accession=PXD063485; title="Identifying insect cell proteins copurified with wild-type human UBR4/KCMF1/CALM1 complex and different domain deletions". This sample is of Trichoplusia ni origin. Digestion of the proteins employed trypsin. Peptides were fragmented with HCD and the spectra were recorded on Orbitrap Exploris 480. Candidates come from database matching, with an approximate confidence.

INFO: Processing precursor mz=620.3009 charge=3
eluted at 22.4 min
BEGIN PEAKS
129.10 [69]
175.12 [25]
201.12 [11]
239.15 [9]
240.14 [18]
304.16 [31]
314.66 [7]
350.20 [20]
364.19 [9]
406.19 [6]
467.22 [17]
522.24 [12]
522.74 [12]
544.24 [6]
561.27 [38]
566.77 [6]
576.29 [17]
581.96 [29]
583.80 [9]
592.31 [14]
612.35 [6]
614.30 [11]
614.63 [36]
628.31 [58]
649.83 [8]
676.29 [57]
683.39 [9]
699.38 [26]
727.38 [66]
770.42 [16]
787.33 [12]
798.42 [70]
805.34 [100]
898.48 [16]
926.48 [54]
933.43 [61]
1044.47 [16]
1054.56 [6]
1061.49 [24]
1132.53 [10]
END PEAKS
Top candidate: DLRENVAQKEDQEER
Conf.: 99%
Could also be: none found
Theoretical neutral mass: 1857.8817 Da | Mass error: -0.4 ppm | Matched intensity: 85% | Species: Trichoplusia ni | Measured neutral mass: 1857.881 Da
Fragment matches:
y1 175.12
a2 201.12
y2 304.16
b5^2 314.66
b6^2 364.19
y7^2 467.22
y8-H2O^2 522.24
y8-NH3^2 522.74
y4-NH3 544.24
y4 561.27
y9^2 566.77
y14^3 581.96
b10-NH3^2 583.80
b10^2 592.31
precursor-H2O^3 614.30
precursor-NH3^3 614.63
b5 628.31
b11^2 649.83
y5 676.29
a6 699.38
b6 727.38
a7 770.42
y6-H2O 787.33
b7 798.42
y6 805.34
a8 898.48
b8 926.48
y7 933.43
y8-NH3 1044.47
b9 1054.56
y8 1061.49
y9 1132.53